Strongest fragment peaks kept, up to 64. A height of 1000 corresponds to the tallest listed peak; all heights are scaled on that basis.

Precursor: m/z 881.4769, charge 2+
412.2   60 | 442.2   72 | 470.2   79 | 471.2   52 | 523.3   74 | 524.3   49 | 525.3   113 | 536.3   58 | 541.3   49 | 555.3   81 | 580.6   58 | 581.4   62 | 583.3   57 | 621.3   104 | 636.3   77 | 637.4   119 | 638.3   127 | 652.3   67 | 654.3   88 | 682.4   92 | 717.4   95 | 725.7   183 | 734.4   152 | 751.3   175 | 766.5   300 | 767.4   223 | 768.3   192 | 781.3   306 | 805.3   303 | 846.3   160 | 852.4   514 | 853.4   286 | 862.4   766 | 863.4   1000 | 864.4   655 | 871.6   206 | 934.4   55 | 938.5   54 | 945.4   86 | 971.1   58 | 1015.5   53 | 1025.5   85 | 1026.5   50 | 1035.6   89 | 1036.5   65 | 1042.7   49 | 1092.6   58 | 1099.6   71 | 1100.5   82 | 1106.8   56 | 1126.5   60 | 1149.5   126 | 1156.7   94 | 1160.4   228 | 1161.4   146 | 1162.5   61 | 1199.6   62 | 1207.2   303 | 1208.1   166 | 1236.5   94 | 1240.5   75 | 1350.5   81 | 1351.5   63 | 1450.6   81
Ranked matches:
* IPTPLNTSGVQVIC(cam)MK(+4) 0.70
Neutral mass: 1760.939 Da
Peak identities: 442.2 y3; 555.3 y4; 637.4 y5-NH3; 654.3 y5; 863.4 y7-H2O or b9-H2O; 938.5 y8; 1025.5 y9; 1026.5 y9 isotope; 1126.5 y10; 1240.5 y11; 1450.6 y13

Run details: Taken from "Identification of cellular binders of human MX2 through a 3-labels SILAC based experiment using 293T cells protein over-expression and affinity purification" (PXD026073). Biological source: Homo sapiens. Sample details: strain: 293T; material: cell lysate; extract: streptavidin affinity purification. Protease used: trypsin. Which instrument? LTQ Orbitrap Velos. MS2 resolution: low (0.5 m/z tolerance).